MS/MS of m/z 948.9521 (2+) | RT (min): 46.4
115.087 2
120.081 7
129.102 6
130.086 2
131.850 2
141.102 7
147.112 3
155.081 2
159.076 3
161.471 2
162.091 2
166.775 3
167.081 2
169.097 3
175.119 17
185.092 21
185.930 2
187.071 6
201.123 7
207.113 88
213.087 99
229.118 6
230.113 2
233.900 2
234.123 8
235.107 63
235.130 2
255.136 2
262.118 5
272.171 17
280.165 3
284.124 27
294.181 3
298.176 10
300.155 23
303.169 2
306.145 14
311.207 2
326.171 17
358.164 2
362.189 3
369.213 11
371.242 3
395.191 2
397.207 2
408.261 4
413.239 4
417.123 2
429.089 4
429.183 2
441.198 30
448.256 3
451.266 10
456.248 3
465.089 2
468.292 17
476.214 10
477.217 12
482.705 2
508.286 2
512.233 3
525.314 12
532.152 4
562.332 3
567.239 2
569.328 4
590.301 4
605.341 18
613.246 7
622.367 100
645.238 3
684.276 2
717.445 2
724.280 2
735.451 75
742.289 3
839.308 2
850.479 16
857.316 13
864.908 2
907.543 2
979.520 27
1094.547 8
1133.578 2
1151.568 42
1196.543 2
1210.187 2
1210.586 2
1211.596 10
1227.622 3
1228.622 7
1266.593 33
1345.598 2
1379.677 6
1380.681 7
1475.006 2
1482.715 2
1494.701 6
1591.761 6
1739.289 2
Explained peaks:
175.119	y1
371.242	y3
468.292	y4
525.314	y5
622.367	y6
735.451	y7
850.479	y8
979.520	y9
1094.547	y10
1151.568	y11
1266.593	y12
1379.677	y13
1494.701	y14
1591.761	y15
235.107	b2
306.145	b3
451.266	y4-17
508.286	y5-17
605.341	y6-17
207.113	a2
141.102	int. AP-28
155.081	int. PG
169.097	int. AP
185.092	int. PD-28
201.123	int. DI-28
213.087	int. PD
229.118	int. DI
284.124	int. APD
294.181	int. PPV
326.171	int. PDI
358.164	int. EDL
397.207	int. APDI
417.123	int. DGDE
441.198	int. PDID
448.256	int. PGPPV
613.246	int. PDIDGD
120.081	imm F
1380.681	y13 isotope
Peptide call: SFAPDIDGDEDLPGPPVR
Estimated confidence: 0.99
PTMs: none | Mass error: -0.3 ppm | From protein: Ubiquitin-like modifier-activating enzyme 6 (UBA6, A0AVT1) | Protein positions: 1027-1044 | Species: Homo sapiens

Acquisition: The sample analysed here came from Homo sapiens. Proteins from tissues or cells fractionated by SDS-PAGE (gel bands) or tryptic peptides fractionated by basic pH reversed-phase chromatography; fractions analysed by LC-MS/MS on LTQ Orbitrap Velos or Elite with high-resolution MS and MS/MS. Conditions of this sample: clinical group: histologically normal; time: adult; material: CD4+ T cells; extract: basic reversed-phase peptide fractionation; method: basic reversed-phase fractionation, LTQ Orbitrap Velos; fraction: 18. Note that fragmentation was by HCD.